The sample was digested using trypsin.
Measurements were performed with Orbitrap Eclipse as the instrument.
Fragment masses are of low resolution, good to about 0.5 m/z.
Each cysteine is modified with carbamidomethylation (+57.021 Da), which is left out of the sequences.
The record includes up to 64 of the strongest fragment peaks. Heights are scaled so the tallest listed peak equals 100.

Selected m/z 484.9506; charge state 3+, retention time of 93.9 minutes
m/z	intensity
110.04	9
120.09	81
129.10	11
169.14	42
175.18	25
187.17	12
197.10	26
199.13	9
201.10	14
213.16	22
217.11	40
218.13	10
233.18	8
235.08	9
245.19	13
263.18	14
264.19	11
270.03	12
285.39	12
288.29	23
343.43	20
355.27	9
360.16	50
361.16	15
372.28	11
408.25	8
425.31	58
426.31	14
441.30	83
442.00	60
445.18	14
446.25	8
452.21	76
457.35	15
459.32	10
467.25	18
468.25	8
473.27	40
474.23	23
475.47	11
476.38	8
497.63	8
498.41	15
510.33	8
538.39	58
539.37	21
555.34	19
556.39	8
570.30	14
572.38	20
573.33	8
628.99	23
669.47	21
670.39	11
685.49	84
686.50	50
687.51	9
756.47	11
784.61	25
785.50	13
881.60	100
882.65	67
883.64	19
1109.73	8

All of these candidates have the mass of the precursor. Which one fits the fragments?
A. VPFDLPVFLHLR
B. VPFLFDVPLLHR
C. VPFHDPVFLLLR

VPFDLPVFLHLR, labeled A.

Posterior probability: 99%
Peak assignments: 175.18: y1, 288.29: y2, 425.31: y3, 213.16: y3++, 538.39: y4, 685.49: y5, 343.43: y5++, 784.61: y6, 881.60: y7, 1109.73: y9, 555.34: y9++, 628.99: y10++, 452.21: y11+++, 197.10: b2, 459.32: b4, 572.38: b5, 669.47: b6, 408.25: y3-NH3, 169.14: a2, 441.30: y7++ or b4-H2O, 110.04: immonium H, 120.09: immonium F, 426.31: y3 isotope, 539.37: y4 isotope, 573.33: b5 isotope, 670.39: b6 isotope, 686.50: y5 isotope, 785.50: y6 isotope, 882.65: y7 isotope